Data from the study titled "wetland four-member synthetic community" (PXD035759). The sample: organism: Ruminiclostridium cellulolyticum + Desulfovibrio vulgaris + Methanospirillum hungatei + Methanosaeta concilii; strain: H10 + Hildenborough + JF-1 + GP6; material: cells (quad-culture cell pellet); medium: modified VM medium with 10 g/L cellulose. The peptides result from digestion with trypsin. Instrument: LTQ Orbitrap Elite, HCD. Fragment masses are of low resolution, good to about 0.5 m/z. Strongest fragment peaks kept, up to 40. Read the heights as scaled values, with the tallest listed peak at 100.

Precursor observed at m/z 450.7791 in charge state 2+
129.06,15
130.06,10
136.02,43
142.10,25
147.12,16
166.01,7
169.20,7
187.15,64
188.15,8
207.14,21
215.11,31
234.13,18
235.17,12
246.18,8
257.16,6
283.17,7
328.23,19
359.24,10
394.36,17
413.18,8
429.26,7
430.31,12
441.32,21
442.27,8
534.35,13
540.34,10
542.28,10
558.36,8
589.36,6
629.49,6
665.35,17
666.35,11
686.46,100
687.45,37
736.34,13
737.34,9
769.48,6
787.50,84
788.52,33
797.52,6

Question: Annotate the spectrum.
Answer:
147.12  y1 +K
246.18  y2 +V
359.24  y3 +L
430.31  y4 +A
558.36  y5 +Q
629.49  y6 +A
686.46  y7 +G
787.50  y8 +T
394.36  y8++
215.11  b2 +IT
542.28  b6
129.06  y1-H2O
540.34  y5-H2O
769.48  y8-H2O
736.34  b8-H2O
187.15  a2
687.45  y7 iso1
788.52  y8 iso1

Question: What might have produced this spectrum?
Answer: ITGAQALVK, 0.99